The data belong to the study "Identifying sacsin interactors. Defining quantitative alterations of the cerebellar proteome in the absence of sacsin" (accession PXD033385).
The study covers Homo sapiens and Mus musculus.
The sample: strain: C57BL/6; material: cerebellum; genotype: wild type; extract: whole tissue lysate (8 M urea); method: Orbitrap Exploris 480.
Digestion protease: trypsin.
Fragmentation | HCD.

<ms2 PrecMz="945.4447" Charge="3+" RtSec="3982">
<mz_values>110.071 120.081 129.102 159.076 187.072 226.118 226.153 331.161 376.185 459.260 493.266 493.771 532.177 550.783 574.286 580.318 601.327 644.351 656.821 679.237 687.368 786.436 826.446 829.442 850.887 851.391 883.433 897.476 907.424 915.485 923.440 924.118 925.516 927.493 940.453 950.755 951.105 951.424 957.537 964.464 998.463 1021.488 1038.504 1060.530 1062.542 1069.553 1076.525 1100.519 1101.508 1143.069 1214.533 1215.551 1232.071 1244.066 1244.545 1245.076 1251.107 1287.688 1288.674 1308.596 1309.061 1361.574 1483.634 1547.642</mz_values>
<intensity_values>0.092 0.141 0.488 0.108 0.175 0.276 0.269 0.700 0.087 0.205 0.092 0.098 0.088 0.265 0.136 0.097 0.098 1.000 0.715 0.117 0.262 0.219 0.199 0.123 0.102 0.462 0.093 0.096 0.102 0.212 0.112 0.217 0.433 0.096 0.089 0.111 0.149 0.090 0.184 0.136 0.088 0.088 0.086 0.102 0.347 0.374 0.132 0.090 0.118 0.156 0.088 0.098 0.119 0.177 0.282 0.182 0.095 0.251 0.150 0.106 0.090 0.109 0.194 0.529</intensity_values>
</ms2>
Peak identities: 120.081 (imm. F), 159.076 (a2), 187.072 (b2), 226.118 (int. PQ), 226.153 (int. PK), 331.161 (y3), 376.185 (int. FEV), 459.260 (y4), 532.177 (b5-H2O), 574.286 (y5), 644.351 (y11 2+), 679.237 (b6-H2O), 687.368 (y6), 786.436 (y7), 897.476 (y8-H2O), 915.485 (y8), 924.118 (parent-CH4SO 3+), 951.424 (b16-H2O 2+), 1060.530 (y18-H2O 2+), 1062.542 (y9), 1069.553 (y18 2+), 1143.069 (y19 2+), 1244.066 (b21-NH3 2+), 1251.107 (y21 2+), 1287.688 (y11), 1483.634 (b13-CH4SO), 1547.642 (b13)
Call: GEM[Oxidation]DTFPTFKFDDPKFEVIDKPQS (0.99)
Mods: oxidation on M3; Elemental formula: C129H188N28O42S; Monoisotopic mass: 2833.3157 Da; Intensity explained: 52%; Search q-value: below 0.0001; Protein: ATP synthase peripheral stalk subunit F6, mitochondrial (Atp5pf, P97450); Residues: 85-108; Measured neutral mass: 2833.312 Da